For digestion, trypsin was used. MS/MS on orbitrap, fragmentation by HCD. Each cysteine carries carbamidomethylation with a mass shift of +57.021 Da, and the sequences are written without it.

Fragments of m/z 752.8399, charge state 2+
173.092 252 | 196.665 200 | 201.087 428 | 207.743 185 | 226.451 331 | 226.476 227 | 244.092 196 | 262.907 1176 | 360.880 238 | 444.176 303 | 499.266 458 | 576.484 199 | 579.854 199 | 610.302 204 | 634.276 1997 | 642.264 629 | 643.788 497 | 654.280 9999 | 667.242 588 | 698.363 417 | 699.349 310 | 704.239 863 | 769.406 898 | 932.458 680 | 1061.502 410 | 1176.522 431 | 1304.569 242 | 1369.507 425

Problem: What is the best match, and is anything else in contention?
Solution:
* AEQDEYAAQSHQK: 0.99

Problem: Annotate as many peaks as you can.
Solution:
- 499.266: y4
- 698.363: y6
- 769.406: y7
- 932.458: y8
- 1061.502: y9
- 1176.522: y10
- 1304.569: y11
- 201.087: b2
- 444.176: b4
- 610.302: y5-NH3
- 643.788: y11-H2O 2+
- 173.092: a2